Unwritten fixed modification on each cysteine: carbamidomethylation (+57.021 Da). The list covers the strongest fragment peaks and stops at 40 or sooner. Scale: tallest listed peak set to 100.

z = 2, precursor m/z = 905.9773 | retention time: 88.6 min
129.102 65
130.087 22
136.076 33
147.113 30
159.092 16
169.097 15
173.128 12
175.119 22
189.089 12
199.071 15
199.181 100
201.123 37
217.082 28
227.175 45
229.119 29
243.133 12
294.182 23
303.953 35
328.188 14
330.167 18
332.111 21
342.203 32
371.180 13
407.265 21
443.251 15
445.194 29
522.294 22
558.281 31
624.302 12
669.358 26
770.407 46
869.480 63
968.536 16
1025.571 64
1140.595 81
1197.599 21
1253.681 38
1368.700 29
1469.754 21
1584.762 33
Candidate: LLDTDLDGVVTFDLFK (99%)
Monoisotopic mass: 1809.9400 Da | Cleavages seen: 14 of 15 | From protein: Calpain-1 catalytic subunit (Capn1, O35350) | Position in protein: 690-705 | Protein's organism: Mus musculus
Fragment ions: {"a2": 199.181, "y10": 1140.595, "y1-H2O": 129.102, "y9": 1025.571, "y7": 869.480, "y6": 770.407, "b2": 227.175, "y11": 1253.681, "VT internal": 201.123, "b3": 342.203, "b5": 558.281, "y1": 147.113, "LD internal": 229.119, "LDTD internal": 445.194, "y12": 1368.700, "DT internal": 217.082, "y5": 669.358, "y2": 294.182, "y4": 522.294, "y1-NH3": 130.087, "DTD internal": 332.111, "y3": 407.265, "y13": 1469.754, "LDT internal": 330.167, "y8": 968.536, "b4": 443.251, "DT-H2O internal": 199.071, "DT-CO internal": 189.089, "VT-CO internal": 173.128}

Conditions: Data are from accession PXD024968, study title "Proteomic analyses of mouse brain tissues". Source organism: Mus musculus. Protease used: trypsin. Acquisition: HCD on Q Exactive HF.